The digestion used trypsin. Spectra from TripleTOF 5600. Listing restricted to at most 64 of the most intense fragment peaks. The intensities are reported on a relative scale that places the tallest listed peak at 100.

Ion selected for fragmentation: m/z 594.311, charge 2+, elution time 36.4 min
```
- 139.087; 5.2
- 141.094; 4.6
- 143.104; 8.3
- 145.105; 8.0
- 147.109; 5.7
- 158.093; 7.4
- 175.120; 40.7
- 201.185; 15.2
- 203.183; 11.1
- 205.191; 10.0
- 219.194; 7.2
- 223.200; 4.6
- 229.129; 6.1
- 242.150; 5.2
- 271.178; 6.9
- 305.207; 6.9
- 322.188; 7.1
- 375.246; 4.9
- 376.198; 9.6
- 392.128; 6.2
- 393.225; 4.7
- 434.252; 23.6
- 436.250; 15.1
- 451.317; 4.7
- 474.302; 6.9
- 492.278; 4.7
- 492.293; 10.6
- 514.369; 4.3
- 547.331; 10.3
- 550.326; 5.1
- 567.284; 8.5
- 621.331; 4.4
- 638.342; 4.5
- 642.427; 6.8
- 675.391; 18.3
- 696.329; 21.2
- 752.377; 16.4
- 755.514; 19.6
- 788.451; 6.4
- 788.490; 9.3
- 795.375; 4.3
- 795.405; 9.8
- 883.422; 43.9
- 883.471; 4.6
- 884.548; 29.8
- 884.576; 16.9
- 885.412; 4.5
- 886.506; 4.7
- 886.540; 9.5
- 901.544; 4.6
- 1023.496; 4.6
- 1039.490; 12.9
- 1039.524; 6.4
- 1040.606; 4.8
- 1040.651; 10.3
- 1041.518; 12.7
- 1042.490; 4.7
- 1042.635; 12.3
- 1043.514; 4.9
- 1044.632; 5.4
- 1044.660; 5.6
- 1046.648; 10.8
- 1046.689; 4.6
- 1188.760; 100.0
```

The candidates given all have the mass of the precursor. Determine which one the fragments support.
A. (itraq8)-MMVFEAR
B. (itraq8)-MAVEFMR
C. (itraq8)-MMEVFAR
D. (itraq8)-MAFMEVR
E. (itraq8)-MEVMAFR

Answer: C
The counts of b and y ions that match are 5 for A, 3 for B, 9 for C, 3 for D and 6 for E.

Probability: 99%
Peak identities: 175.120 y1+ | 696.329 b3+ | 752.377 y6+ | 436.250 b1+ | 492.293 y4+ | 795.405 b4+ | 376.198 y3-NH3+ | 567.284 b2+ | 158.093 y1-NH3+ | 229.129 y2-NH3+ | 393.225 y3+ | 621.331 y5+